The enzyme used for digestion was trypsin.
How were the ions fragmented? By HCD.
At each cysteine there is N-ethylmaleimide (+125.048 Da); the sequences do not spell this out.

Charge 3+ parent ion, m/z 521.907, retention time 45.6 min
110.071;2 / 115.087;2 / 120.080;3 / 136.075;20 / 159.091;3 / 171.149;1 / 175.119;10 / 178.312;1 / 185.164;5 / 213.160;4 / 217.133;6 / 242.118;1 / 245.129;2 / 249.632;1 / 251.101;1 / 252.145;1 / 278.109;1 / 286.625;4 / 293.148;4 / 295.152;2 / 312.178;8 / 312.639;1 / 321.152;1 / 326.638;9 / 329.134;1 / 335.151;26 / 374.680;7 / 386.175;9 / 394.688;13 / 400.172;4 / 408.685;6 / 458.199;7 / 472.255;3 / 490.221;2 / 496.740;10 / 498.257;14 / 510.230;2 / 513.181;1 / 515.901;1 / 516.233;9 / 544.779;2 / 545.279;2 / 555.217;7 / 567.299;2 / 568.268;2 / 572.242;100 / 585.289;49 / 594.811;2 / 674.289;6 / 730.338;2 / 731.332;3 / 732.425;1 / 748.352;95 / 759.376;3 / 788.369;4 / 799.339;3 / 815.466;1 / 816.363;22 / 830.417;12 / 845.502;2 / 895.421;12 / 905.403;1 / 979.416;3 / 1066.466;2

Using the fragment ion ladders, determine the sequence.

Taking the precursor at m/z 521.907 with its charge of 3+, we get a neutral mass of 1562.699 Da.

y series, C-terminal residue first, counted from water plus a proton (19.018):
y1 175.119: +156.101 = R
y2 312.178: +137.059 = H
y3 498.257: +186.079 = W
y4 585.289: +87.032 = S
y5 748.352: +163.063 = Y
y6 895.421: +147.069 = F
Taking the last y ion from MH+ leaves 668.29 = residues not identified by this step

Take a proton (1.007) as the start and read the b series from the N-terminus:
b(n) 458.199: +457.192 = residues not identified by this step
b(n) 572.242: +114.043 = N
b(n) 816.363: +244.121 = a mass that would fit F + P, or L/I + M
b(n) 1066.466: +250.103 = a mass that would fit S + Y
Subtracting water and the last b ion from MH+: 479.23 = residues not identified by this step

Given the precursor mass, the b ion at 572.242 and the y ion at 895.421 break bonds that are 97.05 apart: P

The steps fix [gap 457.192]NPFYSWHR, where a mass stands for residues that they leave open.

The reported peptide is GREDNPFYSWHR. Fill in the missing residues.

457.192: GRED, 457.192 by calculation
The whole peptide comes to 1562.701 Da, against 1562.699 measured.

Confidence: 0.99
Marked peaks: 110.07 H immonium, 120.08 F immonium, 136.08 Y immonium, 159.09 W immonium, 175.12 y1, 217.13 int(PF-CO), 245.13 int(PF), 249.63 y3++, 251.10 int(YS), 278.11 b5-NH3++, 286.63 b5++, 293.15 y4++, 295.15 y2-NH3, 312.18 y2, 326.64 b6-NH3++, 335.15 b6++, 374.68 y5++, 400.17 b7-NH3++, 408.69 b7++, 458.20 b4, 490.22 b8++, 496.74 y7++, 498.26 y3, 515.90 parent-H2O+++, 516.23 parent-NH3+++, 555.22 b5-NH3, 568.27 y4-NH3, 572.24 b5, 585.29 y4, 730.34 y5-H2O, 731.33 y5-NH3, 748.35 y5, 788.37 a7, 799.34 b7-NH3, 816.36 b7, 895.42 y6, 1066.47 b9